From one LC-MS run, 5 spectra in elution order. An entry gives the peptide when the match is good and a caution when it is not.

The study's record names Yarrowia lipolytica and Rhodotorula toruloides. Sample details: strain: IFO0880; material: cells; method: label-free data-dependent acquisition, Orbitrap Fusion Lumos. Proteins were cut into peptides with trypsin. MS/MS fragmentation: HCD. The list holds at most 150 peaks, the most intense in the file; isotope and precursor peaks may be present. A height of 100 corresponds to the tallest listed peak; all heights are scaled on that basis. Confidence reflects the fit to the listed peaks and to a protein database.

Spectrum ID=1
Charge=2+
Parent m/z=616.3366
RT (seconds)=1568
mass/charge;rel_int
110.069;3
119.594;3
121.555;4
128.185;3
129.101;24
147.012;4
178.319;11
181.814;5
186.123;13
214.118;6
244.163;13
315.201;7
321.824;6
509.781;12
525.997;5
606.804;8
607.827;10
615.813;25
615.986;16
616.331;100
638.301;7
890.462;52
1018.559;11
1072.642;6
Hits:
#1 NVKPESVYAPK (good)
Calculated mass: 1230.6608 Da
Bonds covered: 4 of 10
Measured neutral mass: 1230.659 Da
Residues whose order the peaks leave open: N1-V2, P4-Y8, P10-K11
Explained peaks: 129.101 is y1-H2O+, 186.123 is a2+, 214.118 is b2+, 244.163 is y2+, 315.201 is y3+, 509.781 is y9++, 607.827 is parent-NH3++, 890.462 is y8+, 1018.559 is y9+

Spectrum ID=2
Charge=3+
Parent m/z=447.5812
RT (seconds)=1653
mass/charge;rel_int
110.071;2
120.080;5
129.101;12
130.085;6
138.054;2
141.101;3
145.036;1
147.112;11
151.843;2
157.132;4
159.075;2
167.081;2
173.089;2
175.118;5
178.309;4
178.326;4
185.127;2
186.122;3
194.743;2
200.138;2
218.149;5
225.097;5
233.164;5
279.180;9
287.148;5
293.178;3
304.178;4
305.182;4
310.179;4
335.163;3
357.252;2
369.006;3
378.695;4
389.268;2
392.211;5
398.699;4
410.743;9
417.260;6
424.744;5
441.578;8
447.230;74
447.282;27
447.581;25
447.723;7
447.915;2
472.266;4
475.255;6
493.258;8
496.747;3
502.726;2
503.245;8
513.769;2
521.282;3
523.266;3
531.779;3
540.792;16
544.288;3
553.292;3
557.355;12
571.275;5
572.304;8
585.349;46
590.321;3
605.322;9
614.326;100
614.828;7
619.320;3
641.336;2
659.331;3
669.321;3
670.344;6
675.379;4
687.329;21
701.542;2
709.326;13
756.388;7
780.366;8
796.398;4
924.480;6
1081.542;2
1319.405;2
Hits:
#1 IFRPAPS[Dehydrated]PTSSAK (fair)
#2 IFRPAPSPT[Dehydrated]SSAK (speculative)
These differ only in where the modification sits.
Measured neutral mass: 1339.722 Da
Explained peaks (best match): 120.080 is imm. F, 129.101 is y1-H2O+, 130.085 is y1-NH3+, 147.112 is y1+, 159.075 is internal-SA, 167.081 is internal-PS[Dehydrated], 200.138 is y2-H2O+, 218.149 is y2+, 233.164 is a2+, 287.148 is y6-NH3++, 293.178 is b5++, 304.178 is internal-FR, 378.695 is y8++, 389.268 is a3+, 392.211 is y4+, 417.260 is b3+, 424.744 is b8++, 441.578 is parent-H2O+++, 447.581 is parent+++, 447.915 is parent+++ isotope, 472.266 is internal-FRPA, 475.255 is y5-H2O+, 493.258 is y5+, 531.779 is y11-H2O++, 540.792 is y11++, 553.292 is b11-H2O++, 557.355 is a5+, 572.304 is y6-H2O+, 585.349 is b5+, 590.321 is y6+, 605.322 is y12-H2O++, 614.326 is y12++, 614.828 is y12++ isotope, 641.336 is y7-H2O+, 659.331 is y7+, 756.388 is y8+, 924.480 is y10+

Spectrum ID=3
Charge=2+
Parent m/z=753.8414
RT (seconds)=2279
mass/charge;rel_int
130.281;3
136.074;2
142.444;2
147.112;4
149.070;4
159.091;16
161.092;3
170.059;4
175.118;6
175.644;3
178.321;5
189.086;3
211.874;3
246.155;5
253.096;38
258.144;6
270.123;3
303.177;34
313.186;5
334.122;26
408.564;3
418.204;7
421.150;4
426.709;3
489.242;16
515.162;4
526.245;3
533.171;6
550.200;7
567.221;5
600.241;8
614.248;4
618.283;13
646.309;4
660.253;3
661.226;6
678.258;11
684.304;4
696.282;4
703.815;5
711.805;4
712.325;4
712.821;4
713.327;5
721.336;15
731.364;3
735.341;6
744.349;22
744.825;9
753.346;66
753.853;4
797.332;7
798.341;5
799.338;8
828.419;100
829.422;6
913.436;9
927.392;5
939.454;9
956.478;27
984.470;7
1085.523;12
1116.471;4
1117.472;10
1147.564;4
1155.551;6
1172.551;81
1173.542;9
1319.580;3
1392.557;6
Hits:
#1 WM[Oxidation]SEQPLEADQR with an M+1 precursor (firm)
Calculated mass: 1504.6616 Da
Bonds covered: 11 of 11
Measured neutral mass: 1505.668 Da (M+1 peak)
Residues whose order the peaks leave open: none
Explained peaks: 159.091 is imm. W, 175.118 is y1+, 270.123 is b2-CH4SO+, 303.177 is y2+, 334.122 is b2+, 418.204 is y3+, 421.150 is b3+, 489.242 is y4+, 550.200 is b4+, 618.283 is y5+, 661.226 is b5-NH3+, 678.258 is b5+, 721.336 is parent-CH4SO++, 731.364 is y6+, 744.825 is parent-NH3++, 828.419 is y7+, 829.422 is y7+ isotope, 939.454 is y8-NH3+, 956.478 is y8+, 1085.523 is y9+, 1172.551 is y10+, 1319.580 is y11+

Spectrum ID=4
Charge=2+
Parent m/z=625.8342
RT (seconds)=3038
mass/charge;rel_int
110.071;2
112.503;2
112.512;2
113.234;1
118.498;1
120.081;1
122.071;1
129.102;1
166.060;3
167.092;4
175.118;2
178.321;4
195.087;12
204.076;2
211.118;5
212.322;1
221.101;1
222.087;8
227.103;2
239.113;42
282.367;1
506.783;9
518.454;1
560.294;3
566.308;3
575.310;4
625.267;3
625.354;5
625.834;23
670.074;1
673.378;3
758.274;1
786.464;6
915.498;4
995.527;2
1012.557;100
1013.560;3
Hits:
#1 THPELLWAQR (firm)
Calculated mass: 1249.6568 Da
Bonds covered: 7 of 9
Measured neutral mass: 1249.654 Da
Residues whose order the peaks leave open: W7-Q9
Explained peaks: 110.071 is imm. H, 175.118 is y1+, 211.118 is a2+, 221.101 is b2-H2O+, 227.103 is internal-PE, 239.113 is b2+, 506.783 is y8++, 560.294 is y4+, 566.308 is y9-H2O++, 575.310 is y9++, 625.834 is parent++, 673.378 is y5+, 786.464 is y6+, 915.498 is y7+, 995.527 is y8-NH3+, 1012.557 is y8+, 1013.560 is y8+ isotope

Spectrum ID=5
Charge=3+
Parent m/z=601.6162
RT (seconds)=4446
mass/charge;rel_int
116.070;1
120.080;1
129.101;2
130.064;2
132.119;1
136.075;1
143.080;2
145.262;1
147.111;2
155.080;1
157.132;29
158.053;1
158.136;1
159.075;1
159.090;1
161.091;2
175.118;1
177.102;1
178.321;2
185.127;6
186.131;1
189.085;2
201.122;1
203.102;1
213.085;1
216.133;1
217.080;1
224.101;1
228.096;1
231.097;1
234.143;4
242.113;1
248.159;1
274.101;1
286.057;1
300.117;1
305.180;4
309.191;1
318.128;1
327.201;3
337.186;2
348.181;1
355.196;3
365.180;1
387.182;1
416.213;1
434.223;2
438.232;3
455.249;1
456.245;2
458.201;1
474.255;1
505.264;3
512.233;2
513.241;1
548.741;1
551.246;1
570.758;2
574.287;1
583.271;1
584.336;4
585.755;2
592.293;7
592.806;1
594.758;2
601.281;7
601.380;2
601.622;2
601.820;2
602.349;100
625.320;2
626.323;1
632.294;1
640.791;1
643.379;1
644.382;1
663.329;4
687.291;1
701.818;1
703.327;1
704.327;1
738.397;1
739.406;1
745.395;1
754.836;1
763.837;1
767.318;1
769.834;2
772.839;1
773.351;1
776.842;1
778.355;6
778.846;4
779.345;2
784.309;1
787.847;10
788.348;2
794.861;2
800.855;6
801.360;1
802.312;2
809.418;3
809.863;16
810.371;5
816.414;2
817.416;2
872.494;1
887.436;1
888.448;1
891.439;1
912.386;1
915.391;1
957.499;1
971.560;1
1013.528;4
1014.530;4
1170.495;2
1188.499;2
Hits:
#1 AISETISWLDASAEASK with an aluminium ion in place of three protons (+23.958 Da) (unlocalised) (good)
Measured neutral mass: 1801.827 Da
Explained peaks: 129.101 is y1-H2O+, 147.111 is y1+, 157.132 is a2+, 158.136 is a2+ isotope, 159.075 is internal-AS, 159.090 is imm. W, 185.127 is b2+, 186.131 is b2+ isotope, 189.085 is internal-SE-CO, 201.122 is internal-IS, 203.102 is internal-ET-CO, 213.085 is internal-ET-H2O, 216.133 is y2-H2O+, 217.080 is internal-SE, 231.097 is internal-ET, 234.143 is y2+, 300.117 is internal-SET-H2O, 305.180 is y3+, 318.128 is internal-SET, 416.213 is y4-H2O+, 434.223 is y4+, 458.201 is y9++, 505.264 is y5+, 551.246 is y10++, 574.287 is y6-H2O+, 585.755 is y11-H2O++, 592.293 is y6+, 594.758 is y11++, 663.329 is y7+, 701.818 is y13++, 784.309 is y8-H2O+, 800.855 is y15-H2O++, 801.360 is y15-H2O++ isotope, 802.312 is y8+, 809.863 is y15++, 810.371 is y15++ isotope, 888.448 is b8+, 915.391 is y9+, 1170.495 is y11-H2O+, 1188.499 is y11+